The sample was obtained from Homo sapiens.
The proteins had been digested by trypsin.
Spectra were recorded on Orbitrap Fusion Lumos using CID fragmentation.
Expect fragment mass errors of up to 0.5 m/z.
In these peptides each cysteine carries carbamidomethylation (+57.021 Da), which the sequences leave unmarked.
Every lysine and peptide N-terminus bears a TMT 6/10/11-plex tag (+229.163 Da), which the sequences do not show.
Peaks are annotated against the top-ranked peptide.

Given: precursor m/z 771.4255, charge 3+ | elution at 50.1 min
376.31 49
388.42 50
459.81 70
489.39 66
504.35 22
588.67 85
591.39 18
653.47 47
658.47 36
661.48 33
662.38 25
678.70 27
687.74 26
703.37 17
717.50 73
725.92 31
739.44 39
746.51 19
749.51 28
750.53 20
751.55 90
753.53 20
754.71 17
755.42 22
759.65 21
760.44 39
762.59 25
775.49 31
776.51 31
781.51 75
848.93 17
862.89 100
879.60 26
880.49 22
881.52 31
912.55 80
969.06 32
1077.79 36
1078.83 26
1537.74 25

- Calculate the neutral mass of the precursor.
  2311.255 Da; that is (m/z − 1.00728) times 3.

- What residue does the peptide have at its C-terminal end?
  K = lysine.

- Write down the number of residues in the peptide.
  The peptide has 13 residues.

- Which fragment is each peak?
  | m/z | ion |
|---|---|
| 862.89 | b10++ |
| 751.55 | y4 |
| 588.67 | y3 or b6++ |
| 912.55 | b11++ |
| 781.51 | b9++ |
| 717.50 | b8++ |
| 459.81 | b4++ |
| 489.39 | y2 |
| 376.31 | y1 |
| 653.47 | b7++ |
| 969.06 | b12++ |
| 775.49 | a3 |
| 879.60 | y5 |
| 504.35 | y6++ |
| 755.42 | y10++ |
| 746.51 | y10-H2O++ |

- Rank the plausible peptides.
  EKSDEEEQQYVIK (confidence 99%)

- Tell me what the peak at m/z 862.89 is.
  Peak at m/z 862.89, assigned b10++: the first 10 residues (EKSDEEEQQY), charge 2+.

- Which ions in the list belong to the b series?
  b4, b7, b8, b9, b10, b11 and b12.

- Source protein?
  E3 SUMO-protein ligase ZNF451 (ZNF451, Q9Y4E5), residues 778 to 790.

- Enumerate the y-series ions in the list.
  y1, y2, y4, y5, y6 and y10.